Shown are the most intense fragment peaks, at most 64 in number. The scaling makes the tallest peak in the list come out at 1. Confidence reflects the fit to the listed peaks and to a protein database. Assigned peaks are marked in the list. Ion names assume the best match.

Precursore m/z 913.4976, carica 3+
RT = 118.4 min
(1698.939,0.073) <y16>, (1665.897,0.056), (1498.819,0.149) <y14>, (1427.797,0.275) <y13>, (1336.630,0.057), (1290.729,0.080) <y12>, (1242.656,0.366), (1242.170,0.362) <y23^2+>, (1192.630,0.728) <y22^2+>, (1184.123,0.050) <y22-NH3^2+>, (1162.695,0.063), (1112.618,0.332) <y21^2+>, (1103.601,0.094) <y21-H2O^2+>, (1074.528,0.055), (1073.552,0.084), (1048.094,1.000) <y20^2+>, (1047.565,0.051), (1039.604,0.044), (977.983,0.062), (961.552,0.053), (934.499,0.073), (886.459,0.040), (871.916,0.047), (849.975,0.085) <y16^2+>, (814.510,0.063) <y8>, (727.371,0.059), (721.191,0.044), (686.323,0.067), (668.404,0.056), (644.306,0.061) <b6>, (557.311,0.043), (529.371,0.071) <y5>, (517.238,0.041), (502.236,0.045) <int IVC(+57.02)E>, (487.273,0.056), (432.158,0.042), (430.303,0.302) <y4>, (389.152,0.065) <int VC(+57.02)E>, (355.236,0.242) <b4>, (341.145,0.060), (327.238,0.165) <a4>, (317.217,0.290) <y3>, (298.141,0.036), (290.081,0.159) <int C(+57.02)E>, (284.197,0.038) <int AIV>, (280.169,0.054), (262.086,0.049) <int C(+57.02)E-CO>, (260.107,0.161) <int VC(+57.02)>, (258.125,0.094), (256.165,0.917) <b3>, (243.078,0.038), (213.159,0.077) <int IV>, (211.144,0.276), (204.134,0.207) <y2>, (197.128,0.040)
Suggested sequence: AAIVC(+57.02)EPSLVSLAHELSFGDLVLLGK, probability 0.99
Modified residues: carbamidomethylation on C5; Calculated mass: 2737.4724 Da; Bond coverage: 13 of 25; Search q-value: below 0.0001; Protein: Ribonuclease 3 (rnc, P51833); Location: 94-119; Organism: Bacillus subtilis; Precursor neutral mass: 2737.471 Da

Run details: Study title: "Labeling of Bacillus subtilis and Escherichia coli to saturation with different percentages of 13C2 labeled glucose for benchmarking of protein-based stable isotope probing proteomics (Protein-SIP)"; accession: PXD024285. Species in the dataset: Escherichia coli and Bacillus subtilis subsp. subtilis 6051-HGW. Recorded for this sample: strain: ATCC 6051; material: cells; medium: Bacillus minimal medium with glucose; treatment: glucose-2-13C labeling; dose: 0% 13C2 glucose (natural abundance). The proteins underwent trypsin digestion. Acquisition: HCD on Q Exactive Plus.